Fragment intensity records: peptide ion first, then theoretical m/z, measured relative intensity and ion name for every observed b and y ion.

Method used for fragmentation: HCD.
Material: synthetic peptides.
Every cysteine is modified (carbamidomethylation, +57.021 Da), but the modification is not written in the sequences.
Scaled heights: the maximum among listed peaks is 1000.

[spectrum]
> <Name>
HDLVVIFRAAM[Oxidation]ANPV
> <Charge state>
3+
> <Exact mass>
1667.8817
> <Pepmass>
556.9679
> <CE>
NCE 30
mass/charge|Intensity|label
118.086|26|y1
215.139|1000|y2
253.093|258|b2
282.661|15|b5^2
329.182|17|y3
339.203|12|b6^2
366.177|134|b3
465.246|228|b4
490.787|23|b8^2
526.306|37|b9^2
561.825|121|b10^2
564.314|145|b5
635.342|226|b11^2
670.861|161|b12^2
677.398|42|b6
727.882|350|b13^2
1122.642|14|b10

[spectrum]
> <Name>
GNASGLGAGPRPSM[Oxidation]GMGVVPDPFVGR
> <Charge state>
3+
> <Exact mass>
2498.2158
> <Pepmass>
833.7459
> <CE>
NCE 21
mass/charge|Intensity|label
172.072|103|b2
232.140|165|y2
243.109|124|b3
394.208|172|y7^2
500.246|151|b6
557.268|66|b7
575.330|466|y5
628.305|161|b8
685.326|85|b9
729.335|77|b16^2
787.410|1000|y7
807.380|371|b18^2
856.914|311|b19^2
886.478|401|y8
907.956|132|y17^2
936.466|190|y18^2
971.985|134|y19^2
1000.496|521|y20^2
1085.548|136|y22^2
1129.064|101|y23^2

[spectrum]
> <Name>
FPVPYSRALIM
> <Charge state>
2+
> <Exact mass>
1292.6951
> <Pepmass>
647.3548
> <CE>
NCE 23
mass/charge|Intensity|label
150.058|35|y1
245.128|248|b2
263.142|62|y2
344.197|443|b3
441.250|13|b4
447.264|10|y4
459.745|8|b8^2
475.760|144|y8^2
516.287|81|b9^2
525.294|142|y9^2
572.829|306|b10^2
573.821|103|y10^2
603.365|7|y5
690.397|14|y6
847.446|6|b7
853.460|29|y7
918.483|9|b8
950.513|1000|y8
1031.567|71|b9
1049.581|138|y9
1144.651|33|b10
1146.634|14|y10

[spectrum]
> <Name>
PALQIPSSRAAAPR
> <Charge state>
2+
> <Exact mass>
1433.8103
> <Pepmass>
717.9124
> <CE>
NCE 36
mass/charge|Intensity|label
169.097|587|b2
175.119|264|y1
272.172|110|y2
282.181|420|b3
343.209|32|y3
410.240|1000|b4
414.246|26|y4
456.754|201|y9^2
485.283|78|y5
513.296|103|y10^2
523.324|183|b5
577.325|62|y11^2
633.867|162|y12^2
669.386|152|y13^2
815.448|23|y8
912.501|462|y9
1025.585|97|y10
1153.644|24|y11
1163.653|114|b12
1260.706|64|b13

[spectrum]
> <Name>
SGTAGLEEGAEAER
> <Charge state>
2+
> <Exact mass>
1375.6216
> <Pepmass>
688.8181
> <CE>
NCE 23
mass/charge|Intensity|label
175.119|137|y1
246.108|232|b3
304.162|55|y2
317.146|180|b4
374.167|127|b5
375.199|204|y3
487.251|329|b6
504.241|230|y4
566.267|211|y11^2
575.278|159|y5
616.791|319|y12^2
632.300|701|y6
745.336|193|b8
761.342|609|y7
890.385|1000|y8
1002.437|98|b11
1003.469|396|y9
1060.491|750|y10
1131.528|132|y11

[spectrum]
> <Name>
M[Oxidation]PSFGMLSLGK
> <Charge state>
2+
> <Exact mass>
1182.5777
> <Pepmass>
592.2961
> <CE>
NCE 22
mass/charge|Intensity|label
147.113|110|y1
204.134|399|y2
245.095|960|b2
317.218|223|y3
332.127|213|b3
404.250|611|y4
470.252|81|y9^2
479.196|212|b4
517.334|437|y5
518.778|293|y10^2
648.375|182|y6
667.258|48|b6
705.396|937|y7
780.342|115|b7
852.465|548|y8
867.374|101|b8
939.497|1000|y9
980.458|106|b9
1036.550|445|y10

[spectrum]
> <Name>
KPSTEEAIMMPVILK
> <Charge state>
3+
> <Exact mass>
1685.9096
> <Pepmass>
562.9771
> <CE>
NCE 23
mass/charge|Intensity|label
147.113|38|y1
226.155|9|b2
260.197|41|y2
285.205|106|y5^2
313.187|4|b3
336.664|39|b6^2
350.725|100|y6^2
372.182|213|b7^2
373.281|28|y3
414.235|5|b4
416.245|229|y7^2
428.724|169|b8^2
472.349|12|y4
472.787|108|y8^2
494.244|126|b9^2
508.306|9|y9^2
543.277|33|b5
559.765|52|b10^2
569.402|914|y5
608.291|8|b11^2
657.825|15|b12^2
672.320|155|b6
687.872|4|y12^2
700.443|624|y6
714.367|21|b13^2
731.388|7|y13^2
743.357|1000|b7
770.909|6|b14^2
779.915|8|y14^2
831.483|938|y7
856.441|544|b8
944.567|68|y8
987.482|209|b9
1015.604|12|y9
1118.522|29|b10
1314.643|4|b12

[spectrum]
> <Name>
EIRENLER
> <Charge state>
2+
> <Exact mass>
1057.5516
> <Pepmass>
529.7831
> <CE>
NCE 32
mass/charge|Intensity|label
175.119|404|y1
243.134|20|b2
304.162|45|y2
378.206|5|b6^2
399.235|42|b3
408.720|36|y6^2
417.246|46|y3
442.727|3|b7^2
465.262|1000|y7^2
528.278|30|b4
531.289|113|y4
642.321|99|b5
660.331|141|y5
755.405|114|b6
884.447|223|b7

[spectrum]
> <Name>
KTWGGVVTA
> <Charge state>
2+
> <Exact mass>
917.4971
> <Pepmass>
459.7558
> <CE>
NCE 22
mass/charge|Intensity|label
191.103|632|y2
230.150|20|b2
290.171|58|y3
315.174|12|b6^2
364.708|62|b7^2
415.232|329|b8^2
416.229|19|b3
473.251|13|b4
503.282|10|y6
530.272|17|b5
629.341|261|b6
689.362|11|y7
728.409|1000|b7
829.457|229|b8

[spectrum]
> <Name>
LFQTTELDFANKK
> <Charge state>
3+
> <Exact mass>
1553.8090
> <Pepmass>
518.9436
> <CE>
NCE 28
mass/charge|Intensity|label
147.113|195|y1
261.160|365|b2
275.208|47|y2
304.182|66|y5^2
361.695|38|y6^2
389.251|42|y3
418.237|76|y7^2
460.288|112|y4
482.759|35|y8^2
533.282|140|y9^2
583.806|598|y10^2
607.356|170|y5
647.836|1000|y11^2
721.370|781|y12^2
722.383|528|y6
835.467|161|y7
964.510|61|y8
1065.557|102|y9
1166.605|91|y10

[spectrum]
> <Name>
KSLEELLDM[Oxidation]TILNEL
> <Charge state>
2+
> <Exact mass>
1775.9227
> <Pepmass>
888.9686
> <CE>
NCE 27
mass/charge|Intensity|label
375.187|346|y3
458.261|127|b4
488.271|296|y4
587.304|291|b5
588.794|95|b10^2
700.388|484|b6
813.472|843|b7
823.421|1000|b14^2
928.499|248|b8
1075.534|149|b9
1176.582|403|b10
1289.666|688|b11
1402.750|509|b12

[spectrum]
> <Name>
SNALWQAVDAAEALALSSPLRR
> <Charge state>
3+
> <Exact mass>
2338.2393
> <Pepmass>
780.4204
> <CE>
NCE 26
mass/charge|Intensity|label
175.119|103|y1
202.082|347|b2
273.119|965|b3
358.214|171|y6^2
386.203|272|b4
450.275|9|y8^2
542.335|13|y10^2
572.283|155|b5
606.857|13|y11^2
642.375|25|y12^2
677.894|142|y13^2
700.341|36|b6
735.407|158|y14^2
784.941|303|y15^2
820.460|707|y16^2
884.489|763|y17^2
977.529|1000|y18^2
1034.071|212|y19^2
1056.511|52|b10
1069.589|80|y20^2